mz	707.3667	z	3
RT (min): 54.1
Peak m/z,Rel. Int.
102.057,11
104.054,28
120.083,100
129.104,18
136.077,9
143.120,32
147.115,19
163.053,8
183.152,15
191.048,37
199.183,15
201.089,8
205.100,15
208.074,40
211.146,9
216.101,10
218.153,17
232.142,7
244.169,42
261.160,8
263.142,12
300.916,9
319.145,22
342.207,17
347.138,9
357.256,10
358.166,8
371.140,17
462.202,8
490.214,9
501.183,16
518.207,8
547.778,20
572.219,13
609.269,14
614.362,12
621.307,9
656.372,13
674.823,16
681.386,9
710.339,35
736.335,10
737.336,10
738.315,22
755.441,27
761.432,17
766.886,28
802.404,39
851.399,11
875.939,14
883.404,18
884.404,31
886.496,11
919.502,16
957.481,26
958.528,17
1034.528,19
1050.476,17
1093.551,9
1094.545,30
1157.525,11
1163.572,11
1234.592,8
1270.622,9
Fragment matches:
102.057 E immonium
104.054 M immonium
120.083 F immonium
129.104 y(1)-18
143.120 a(1)
147.115 y(1)
244.169 y(2)
342.207 internal-LEV
357.256 y(3)
358.166 internal-DLE
614.362 y(5)
621.307 b(11)-17^2
656.372 b(5)
674.823 y(12)-17^2
755.441 b(6)
761.432 y(6)
886.496 b(7)
919.502 y(8)
1034.528 y(9)
1163.572 y(10)
Assignment: [Carbamidomethyl]-LKDLEVMAEDGTFEQLPK
Chance of being right: 0.45
Lower-ranked matches: LK[Carbamidomethyl]DLEVMAEDGTFEQLPK, probability 0.15; LKD[Carbamidomethyl]LEVMAEDGTFEQLPK, probability 0.05; LKDLE[Carbamidomethyl]VMAEDGTFEQLPK, probability 0.05

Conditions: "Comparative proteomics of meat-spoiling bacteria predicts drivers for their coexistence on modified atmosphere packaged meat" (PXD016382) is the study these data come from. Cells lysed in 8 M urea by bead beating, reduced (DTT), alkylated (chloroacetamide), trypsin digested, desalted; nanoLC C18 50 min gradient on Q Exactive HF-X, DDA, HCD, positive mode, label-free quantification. The sample: material: bacterial cells; medium: meat simulation medium; time: exponential growth phase. Peptides were generated by digestion with trypsin. Spectra were recorded on Q Exactive HF-X using HCD fragmentation.